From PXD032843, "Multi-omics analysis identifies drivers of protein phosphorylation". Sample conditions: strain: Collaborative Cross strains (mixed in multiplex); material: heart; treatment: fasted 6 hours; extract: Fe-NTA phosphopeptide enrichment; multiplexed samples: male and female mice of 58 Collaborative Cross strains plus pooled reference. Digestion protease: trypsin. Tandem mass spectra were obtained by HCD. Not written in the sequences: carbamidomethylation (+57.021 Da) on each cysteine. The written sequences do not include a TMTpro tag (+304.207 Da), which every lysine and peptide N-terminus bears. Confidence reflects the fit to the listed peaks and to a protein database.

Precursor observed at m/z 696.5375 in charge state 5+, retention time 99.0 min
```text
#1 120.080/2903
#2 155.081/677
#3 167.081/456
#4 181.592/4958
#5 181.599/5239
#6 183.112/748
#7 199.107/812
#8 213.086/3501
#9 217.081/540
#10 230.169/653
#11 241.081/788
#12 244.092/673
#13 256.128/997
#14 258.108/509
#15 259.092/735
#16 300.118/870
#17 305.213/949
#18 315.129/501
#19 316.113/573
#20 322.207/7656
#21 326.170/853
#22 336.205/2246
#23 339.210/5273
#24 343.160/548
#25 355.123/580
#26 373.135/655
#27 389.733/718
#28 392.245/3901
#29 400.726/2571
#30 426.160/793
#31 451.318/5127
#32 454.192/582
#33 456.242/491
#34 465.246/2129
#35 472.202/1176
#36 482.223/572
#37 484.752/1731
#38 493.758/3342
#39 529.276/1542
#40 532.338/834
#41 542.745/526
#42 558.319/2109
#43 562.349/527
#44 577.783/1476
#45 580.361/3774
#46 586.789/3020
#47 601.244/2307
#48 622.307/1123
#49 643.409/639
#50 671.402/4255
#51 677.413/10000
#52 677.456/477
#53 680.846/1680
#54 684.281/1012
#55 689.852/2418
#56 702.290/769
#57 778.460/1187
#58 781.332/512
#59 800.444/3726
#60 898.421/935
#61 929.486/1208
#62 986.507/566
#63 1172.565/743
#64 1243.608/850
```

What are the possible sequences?
SPS(ph)LEEGADAFISSPDIPGTSEETPEK
Match probability: 0.95
Runners-up: none close

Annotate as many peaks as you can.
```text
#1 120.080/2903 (immonium F)
#2 155.081/677 (int. PG)
#3 167.081/456 (unknown)
#4 181.592/4958 (unknown)
#5 181.599/5239 (unknown)
#6 183.112/748 (unknown)
#7 199.107/812 (int. TP)
#8 213.086/3501 (int. PD)
#9 217.081/540 (int. SE)
#10 230.169/653 (unknown)
#11 241.081/788 (int. EE-18)
#12 244.092/673 (int. GAD)
#13 256.128/997 (int. PGT)
#14 258.108/509 (int. EGA)
#15 259.092/735 (int. EE)
#16 300.118/870 (int. SPD)
#17 305.213/949 (cleaved tag)
#18 315.129/501 (int. GADA)
#19 316.113/573 (int. EEG)
#20 322.207/7656 (unknown)
#21 326.170/853 (int. PDI)
#22 336.205/2246 (unknown)
#23 339.210/5273 (y3^2)
#24 343.160/548 (int. PGTS)
#25 355.123/580 (unknown)
#26 373.135/655 (int. EGAD)
#27 389.733/718 (y4^2)
#28 392.245/3901 (b1)
#29 400.726/2571 (unknown)
#30 426.160/793 (unknown)
#31 451.318/5127 (y1)
#32 454.192/582 (unknown)
#33 456.242/491 (unknown)
#34 465.246/2129 (unknown)
#35 472.202/1176 (int. PGTSE)
#36 482.223/572 (unknown)
#37 484.752/1731 (unknown)
#38 493.758/3342 (unknown)
#39 529.276/1542 (unknown)
#40 532.338/834 (unknown)
#41 542.745/526 (unknown)
#42 558.319/2109 (b3-98)
#43 562.349/527 (y2-18)
#44 577.783/1476 (unknown)
#45 580.361/3774 (y2)
#46 586.789/3020 (unknown)
#47 601.244/2307 (int. PGTSEE)
#48 622.307/1123 (unknown)
#49 643.409/639 (unknown)
#50 671.402/4255 (b4-98)
#51 677.413/10000 (y3)
#52 677.456/477 (unknown)
#53 680.846/1680 (y10-18^2)
#54 684.281/1012 (unknown)
#55 689.852/2418 (y10^2)
#56 702.290/769 (unknown)
#57 778.460/1187 (y4)
#58 781.332/512 (unknown)
#59 800.444/3726 (b5-98)
#60 898.421/935 (b5)
#61 929.486/1208 (b6-98)
#62 986.507/566 (b7-98)
#63 1172.565/743 (b9-98)
#64 1243.608/850 (b10-98)
```

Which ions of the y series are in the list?
y1, y2, y3, y4 and y10.